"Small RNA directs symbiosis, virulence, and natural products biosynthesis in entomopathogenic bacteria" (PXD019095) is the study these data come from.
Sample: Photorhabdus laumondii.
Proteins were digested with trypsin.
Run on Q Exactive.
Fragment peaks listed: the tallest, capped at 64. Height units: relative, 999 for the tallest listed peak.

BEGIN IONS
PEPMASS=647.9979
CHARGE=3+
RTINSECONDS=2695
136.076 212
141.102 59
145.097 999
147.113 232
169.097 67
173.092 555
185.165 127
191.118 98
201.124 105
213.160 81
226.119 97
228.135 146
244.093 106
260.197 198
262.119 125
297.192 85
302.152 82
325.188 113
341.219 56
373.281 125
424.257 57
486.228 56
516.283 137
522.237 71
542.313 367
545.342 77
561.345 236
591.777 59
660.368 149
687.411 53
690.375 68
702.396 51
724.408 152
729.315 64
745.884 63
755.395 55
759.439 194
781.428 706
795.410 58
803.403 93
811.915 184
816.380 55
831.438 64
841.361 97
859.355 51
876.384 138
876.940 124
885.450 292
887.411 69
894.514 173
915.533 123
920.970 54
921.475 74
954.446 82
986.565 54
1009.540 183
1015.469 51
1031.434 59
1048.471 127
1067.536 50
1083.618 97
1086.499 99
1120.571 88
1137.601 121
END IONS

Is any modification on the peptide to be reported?
No reportable modification.

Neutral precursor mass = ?
M = (m/z − 1.00728) × 3 = 1940.972 Da.

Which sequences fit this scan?
TAFNENKQDLGYGMLLK (99%)

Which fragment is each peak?
147.11 → y1
260.20 → y2
373.28 → y3
561.35 → y5
724.41 → y6
781.43 → y7
894.51 → y8
1009.54 → y9
1137.60 → y10
690.38 → y12++
811.92 → y14++
885.45 → y15++
920.97 → y16++
173.09 → b2
1048.47 → b9
1120.57 → y10-NH3
745.88 → y13-H2O++
803.40 → y14-NH3++
876.94 → y15-NH3++
302.15 → b3-H2O
145.10 → a2
244.09 → NE internal
262.12 → FN internal
486.23 → NENK internal
136.08 → immonium Y
921.48 → y16++ 13C

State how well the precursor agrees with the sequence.
+2.7 ppm, based on a calculated m/z of 647.9961.

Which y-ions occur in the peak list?
y1, y2, y3, y5, y6, y7, y8, y9, y10, y12, y14, y15 and y16.

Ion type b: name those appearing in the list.
b2 and b9.

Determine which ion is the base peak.
m/z 145.097: a2, the first 2 residues (TA), charge 1+, minus CO.